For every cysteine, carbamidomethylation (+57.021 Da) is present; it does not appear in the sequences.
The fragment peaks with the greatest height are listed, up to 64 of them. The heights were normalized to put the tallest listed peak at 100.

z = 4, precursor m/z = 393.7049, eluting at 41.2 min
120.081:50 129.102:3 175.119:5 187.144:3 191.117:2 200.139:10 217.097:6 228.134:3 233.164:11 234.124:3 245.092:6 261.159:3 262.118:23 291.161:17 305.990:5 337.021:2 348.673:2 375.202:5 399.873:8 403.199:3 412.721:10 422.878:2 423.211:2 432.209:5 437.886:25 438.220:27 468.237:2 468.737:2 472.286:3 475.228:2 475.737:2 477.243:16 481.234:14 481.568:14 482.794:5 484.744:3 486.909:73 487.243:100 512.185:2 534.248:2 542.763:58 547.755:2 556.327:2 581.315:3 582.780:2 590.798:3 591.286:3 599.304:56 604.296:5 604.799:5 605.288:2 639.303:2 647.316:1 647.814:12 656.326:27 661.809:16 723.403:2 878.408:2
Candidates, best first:
  IFNLMEKDSYRR, very high
Mods: none | Monoisotopic mass: 1570.7926 Da | From protein: Regulator of G-protein signaling 4 (RGS4, P49798) | Precursor neutral mass: 1570.790 Da | Residues whose order the peaks leave open: S9-R11
Matched peaks:
imm(F)	120.081
y1+	175.119
NL-CO internal	200.139
NL internal	228.134
a2+	233.164
FN-CO internal	234.124
b2+	261.159
FN internal	262.118
y4++	291.161
y5++	348.673
b3+	375.202
y9+++	399.873
y6++	412.721
y10+++	437.886
y10+++ M+1	438.220
y7-H2O++	468.237
y7++	477.243
y11+++	486.909
b8-H2O++	487.243
y8-NH3++	534.248
y8++	542.763
y4+	581.315
y9++	599.304
y10-H2O++	647.316
y10-NH3++	647.814
y10++	656.326

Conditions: Organism of origin: Homo sapiens. The digesting enzyme was trypsin. Note that fragmentation was by HCD.